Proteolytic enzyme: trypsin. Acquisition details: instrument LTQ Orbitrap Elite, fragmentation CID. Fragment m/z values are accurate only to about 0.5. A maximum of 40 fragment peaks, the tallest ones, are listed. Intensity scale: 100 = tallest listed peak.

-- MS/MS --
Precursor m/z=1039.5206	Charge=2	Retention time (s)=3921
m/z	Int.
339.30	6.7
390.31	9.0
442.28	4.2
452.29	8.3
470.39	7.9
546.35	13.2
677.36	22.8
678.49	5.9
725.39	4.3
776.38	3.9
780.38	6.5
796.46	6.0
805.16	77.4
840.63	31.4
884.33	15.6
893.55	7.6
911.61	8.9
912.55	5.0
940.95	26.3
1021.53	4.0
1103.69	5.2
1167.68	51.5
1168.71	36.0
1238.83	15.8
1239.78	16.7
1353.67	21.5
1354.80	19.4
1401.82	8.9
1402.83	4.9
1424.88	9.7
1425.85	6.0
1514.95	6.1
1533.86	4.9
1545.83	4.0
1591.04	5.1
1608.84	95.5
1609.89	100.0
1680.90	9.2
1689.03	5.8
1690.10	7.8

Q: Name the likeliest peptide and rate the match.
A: VVISAPSADAPM(+15.99)FVMGVNEK [98%]

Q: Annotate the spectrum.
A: 1609.89: y15 M+1, 1608.84: y15, 805.16: y15^2+, 1167.68: y10, 1168.71: y10 M+1, 840.63: b9 or y16^2+, 940.95: y18^2+, 677.36: y6, 1353.67: y12, 1354.80: y12 M+1, 1238.83: y11, 884.33: y17^2+, 546.35: y5, 1424.88: y13, 390.31: y3, 1401.82: b14, 911.61: b10, 452.29: b5-H2O, 470.39: b5, 893.55: b10-H2O, 1514.95: b15-H2O, 1425.85: y13 M+1, 678.49: y6 M+1, 1689.03: b17, 912.55: b10 M+1, 1402.83: b14 M+1, 725.39: b8, 442.28: a5, 776.38: y7

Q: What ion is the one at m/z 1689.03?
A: The peak at m/z 1689.03 is b17: the first 17 residues (VVISAPSADAPMFVMGV), charge 1+.

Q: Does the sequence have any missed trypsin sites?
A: Count: 0.